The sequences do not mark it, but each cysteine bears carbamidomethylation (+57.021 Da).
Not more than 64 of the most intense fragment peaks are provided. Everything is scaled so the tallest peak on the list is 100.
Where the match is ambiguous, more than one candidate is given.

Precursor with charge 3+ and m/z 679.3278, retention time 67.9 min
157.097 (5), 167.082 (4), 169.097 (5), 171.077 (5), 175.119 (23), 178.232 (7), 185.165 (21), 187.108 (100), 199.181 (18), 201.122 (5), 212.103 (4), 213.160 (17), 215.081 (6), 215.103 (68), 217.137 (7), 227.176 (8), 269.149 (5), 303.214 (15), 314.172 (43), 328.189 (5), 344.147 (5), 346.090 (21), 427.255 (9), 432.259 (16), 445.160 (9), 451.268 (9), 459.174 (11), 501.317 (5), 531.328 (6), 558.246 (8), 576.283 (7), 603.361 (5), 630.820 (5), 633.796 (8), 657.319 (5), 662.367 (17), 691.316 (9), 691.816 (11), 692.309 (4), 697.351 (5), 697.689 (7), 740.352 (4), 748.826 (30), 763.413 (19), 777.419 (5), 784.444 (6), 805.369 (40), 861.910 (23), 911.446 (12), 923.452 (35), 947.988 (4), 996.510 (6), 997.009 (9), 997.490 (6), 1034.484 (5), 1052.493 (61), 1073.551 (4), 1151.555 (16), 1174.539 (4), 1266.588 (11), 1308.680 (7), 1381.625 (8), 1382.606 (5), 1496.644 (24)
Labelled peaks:
175.12,y1+ +R
303.21,y2+ +K
432.26,y3+ +E
531.33,y4+ +V
662.37,y5+ +M
763.41,y6+ +T
923.45,y7+ +C
1052.49,y8+ +E
1151.56,y9+ +V
576.28,y9++
1266.59,y10+ +D
633.80,y10++
1381.63,y11+ +D
691.32,y11++
1496.64,y12+ +D
748.83,y12++
805.37,y13++ +I
861.91,y14++ +L
911.45,y15++ +V
215.10,b2+ +DV
314.17,b3+ +V
427.26,b4+ +L
1034.48,y8-H2O+
187.11,a2+
185.17,int. VL-CO
199.18,int. LI-CO
213.16,int. VL
227.18,int. LI
344.15,int. IDD
346.09,int. DDD
445.16,int. DDDV
459.17,int. IDDD
691.82,y11++ isotope
Top hit: DVVLIDDDVECTMVEKR
Match confidence: 0.99
Elemental formula: C84H142N22O32S2
Calculated mass: 2034.9602 Da
Matched intensity: 81%
Protein's organism: Mus musculus
Residues whose order the peaks leave open: D1-V2

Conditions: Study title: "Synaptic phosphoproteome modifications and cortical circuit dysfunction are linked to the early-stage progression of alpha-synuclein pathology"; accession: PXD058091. The material is from Mus musculus. The sample: strain: C57; material: sensorimotor cortex homogenate; treatment: alpha-synuclein preformed fibrils; time: 3 months post-injection; extract: phosphopeptide enrichment (PolyMAC). The proteins were cleaved with trypsin. Acquisition: HCD on Orbitrap Fusion Lumos.